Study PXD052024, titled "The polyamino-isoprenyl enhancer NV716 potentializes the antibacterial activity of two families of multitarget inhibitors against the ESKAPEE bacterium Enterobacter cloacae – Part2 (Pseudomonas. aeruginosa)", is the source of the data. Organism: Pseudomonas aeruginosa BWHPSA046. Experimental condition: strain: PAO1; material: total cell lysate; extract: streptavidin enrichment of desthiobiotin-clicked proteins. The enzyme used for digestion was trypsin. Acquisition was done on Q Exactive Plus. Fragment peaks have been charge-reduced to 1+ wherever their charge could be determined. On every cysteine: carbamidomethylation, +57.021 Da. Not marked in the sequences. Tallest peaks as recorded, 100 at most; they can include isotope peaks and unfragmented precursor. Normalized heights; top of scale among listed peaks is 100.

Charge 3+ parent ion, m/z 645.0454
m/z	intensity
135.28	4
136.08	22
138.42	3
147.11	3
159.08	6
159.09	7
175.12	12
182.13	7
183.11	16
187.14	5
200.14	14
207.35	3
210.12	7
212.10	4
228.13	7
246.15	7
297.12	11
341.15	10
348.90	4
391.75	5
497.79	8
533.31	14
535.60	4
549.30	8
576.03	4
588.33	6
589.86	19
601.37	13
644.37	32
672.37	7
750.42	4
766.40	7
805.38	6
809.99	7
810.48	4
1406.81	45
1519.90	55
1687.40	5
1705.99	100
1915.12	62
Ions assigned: 175.12: y1 +R; 246.15: y2 +A; 391.75: y7++; 497.79: y9++ +PD; 533.31: y10++ +A; 589.86: y11++ +I; 1406.81: y13 +EV; 1519.90: y14 +L; 809.99: y15++ +V; 1705.99: y16 +S; 228.13: b2 +QV; 210.12: b2-H2O; 200.14: a2
Ranked matches:
1. QVSVLEVIAPDRPGLLAR | high
Modifications: none; Formula: C86H149N25O25; Calculated mass: 1932.1156 Da; Bond coverage: 10 of 17; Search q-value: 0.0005; Observed mass: 1932.114 Da; Order taken from the database: Q1-V2, E6-V7, P10-D11, R12-L16